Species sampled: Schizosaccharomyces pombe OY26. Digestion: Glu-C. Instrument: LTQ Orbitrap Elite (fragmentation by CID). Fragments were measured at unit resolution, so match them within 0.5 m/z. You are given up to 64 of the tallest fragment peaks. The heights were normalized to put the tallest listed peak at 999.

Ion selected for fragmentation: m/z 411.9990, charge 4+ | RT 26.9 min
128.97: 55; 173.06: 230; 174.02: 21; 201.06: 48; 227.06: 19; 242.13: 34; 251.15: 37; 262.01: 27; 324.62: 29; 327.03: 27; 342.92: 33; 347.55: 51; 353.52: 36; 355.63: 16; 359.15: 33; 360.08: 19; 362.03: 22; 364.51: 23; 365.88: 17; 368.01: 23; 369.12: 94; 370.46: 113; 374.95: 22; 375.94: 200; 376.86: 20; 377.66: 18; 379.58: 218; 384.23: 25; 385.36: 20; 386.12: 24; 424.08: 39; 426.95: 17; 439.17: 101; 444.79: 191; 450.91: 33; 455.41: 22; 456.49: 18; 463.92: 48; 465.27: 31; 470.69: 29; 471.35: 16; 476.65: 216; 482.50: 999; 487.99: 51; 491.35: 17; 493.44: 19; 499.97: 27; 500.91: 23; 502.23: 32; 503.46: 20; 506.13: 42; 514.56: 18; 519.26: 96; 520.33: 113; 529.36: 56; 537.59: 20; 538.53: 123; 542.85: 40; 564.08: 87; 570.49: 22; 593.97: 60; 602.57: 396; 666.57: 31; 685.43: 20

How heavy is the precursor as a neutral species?
It is 1643.967 Da, since (m/z − 1.00728) × 4 gives that value.

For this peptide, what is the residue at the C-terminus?
Glutamate, E.

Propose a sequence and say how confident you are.
SLLKKTKAQKQSRE
ID confidence: 99%

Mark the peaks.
{"a2": 173.06, "b2": 201.06, "y11 3+": 444.79, "y12 3+": 482.50, "y4": 519.26, "y13 3+": 520.33, "y9 2+": 538.53, "b10 2+": 564.08, "b5": 570.49, "y10 2+": 602.57, "y11 2+": 666.57}

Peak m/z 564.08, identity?
Peak at m/z 564.08, assigned b10 2+: the first 10 residues (SLLKKTKAQK), charge 2+.

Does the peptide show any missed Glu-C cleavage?
None.